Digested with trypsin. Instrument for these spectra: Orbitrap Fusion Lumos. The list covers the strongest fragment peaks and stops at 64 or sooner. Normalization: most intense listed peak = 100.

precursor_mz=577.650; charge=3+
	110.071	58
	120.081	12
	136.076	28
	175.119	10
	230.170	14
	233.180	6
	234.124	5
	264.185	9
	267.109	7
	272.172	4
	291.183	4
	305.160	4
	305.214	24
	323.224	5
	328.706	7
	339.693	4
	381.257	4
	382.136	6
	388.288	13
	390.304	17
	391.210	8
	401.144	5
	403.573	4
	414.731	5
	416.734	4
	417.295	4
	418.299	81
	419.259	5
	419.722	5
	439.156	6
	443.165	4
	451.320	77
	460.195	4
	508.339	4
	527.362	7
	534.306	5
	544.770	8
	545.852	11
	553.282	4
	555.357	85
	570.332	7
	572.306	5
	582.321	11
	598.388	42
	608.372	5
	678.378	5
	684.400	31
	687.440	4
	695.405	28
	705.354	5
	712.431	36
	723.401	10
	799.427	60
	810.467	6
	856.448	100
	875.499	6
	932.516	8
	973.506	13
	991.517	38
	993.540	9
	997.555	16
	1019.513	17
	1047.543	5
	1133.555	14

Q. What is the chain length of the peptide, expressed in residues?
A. Residue count: 9.

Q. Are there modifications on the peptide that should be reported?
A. Yes, specifically a TMTpro tag on the N-terminus, deamidation on N4 and a TMTpro tag on K9.

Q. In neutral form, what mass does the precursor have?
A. The m/z less the proton mass (1.00728), all multiplied by 3, is 1729.928 Da.

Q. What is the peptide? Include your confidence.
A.
1. [+304.2071]-IHEN[+0.9840]GYNFK[+304.2071], 0.99

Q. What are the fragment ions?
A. imm. H (110.071); imm. F (120.081); imm. Y (136.076); int. HE (267.109); y2-17(2+) (291.183); whole tag (305.214); int. HEN[+0.9840] (382.136); a1 (390.304); b4-18(2+) (391.210); b1 (418.299); b5-18(2+) (419.722); int. HEN[+0.9840]G (439.156); y1 (451.320); a2 (527.362); b2 (555.357); y2 (598.388); b3 (684.400); y3-17 (695.405); y3 (712.431); b4 (799.427); b5 (856.448); y4 (875.499); y5 (932.516); a6 (991.517); b6 (1019.513); y6 (1047.543); b7 (1133.555)

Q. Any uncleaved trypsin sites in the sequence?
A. No site was missed.

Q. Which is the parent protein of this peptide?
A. Serine/threonine-protein kinase Nek6 (Nek6, Q9ES70), residues 219 to 227; the same sequence is also encoded elsewhere (other genes: 1).

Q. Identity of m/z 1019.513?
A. m/z: 1019.513 | Ion: b6 | Description: the first 6 residues (IHENGY), charge 1+